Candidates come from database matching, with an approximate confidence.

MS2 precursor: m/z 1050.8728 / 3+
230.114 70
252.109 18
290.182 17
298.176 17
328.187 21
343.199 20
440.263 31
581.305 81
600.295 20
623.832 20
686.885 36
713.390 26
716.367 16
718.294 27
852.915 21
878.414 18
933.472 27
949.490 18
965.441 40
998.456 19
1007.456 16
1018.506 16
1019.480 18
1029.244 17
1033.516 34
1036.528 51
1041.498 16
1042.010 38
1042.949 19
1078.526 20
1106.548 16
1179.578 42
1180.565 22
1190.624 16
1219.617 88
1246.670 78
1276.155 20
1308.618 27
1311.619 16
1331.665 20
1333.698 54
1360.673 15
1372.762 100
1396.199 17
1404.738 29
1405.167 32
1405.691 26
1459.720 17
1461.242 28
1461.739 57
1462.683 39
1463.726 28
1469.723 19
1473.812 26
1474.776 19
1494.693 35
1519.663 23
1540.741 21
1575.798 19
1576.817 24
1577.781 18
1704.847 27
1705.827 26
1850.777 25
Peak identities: [(878.414, "y7"), (965.441, "y8"), (1078.526, "y9"), (1179.578, "y10"), (1308.618, "y11"), (1494.693, "y12"), (1704.847, "y14"), (852.915, "y14^2"), (1106.548, "y18^2"), (1219.617, "y20^2"), (1276.155, "y21^2"), (1461.242, "y24^2"), (230.114, "b2"), (343.199, "b3"), (600.295, "b5"), (713.390, "b6"), (1331.665, "y22-17^2"), (1396.199, "y23-17^2"), (1575.798, "prec^2"), (1461.739, "y24^2+i")]
Assignment: TQLEQLPEHIKEPIWETLSEEKEESK (confidence 90%)
Theoretical neutral mass: 3149.5768 Da
Protein: Small ribosomal subunit protein uS10m (MRPS10, P82664)
Taxon: Homo sapiens
Precursor neutral mass: 3149.597 Da

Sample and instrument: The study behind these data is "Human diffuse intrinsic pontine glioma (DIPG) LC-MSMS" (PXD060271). Origin (species): Homo sapiens. Recorded for this sample: material: cells; extract: anti-Flag immunoprecipitation. Enzyme used for proteolysis: trypsin. The measurements used Q Exactive HF as the mass spectrometer and HCD for fragmentation.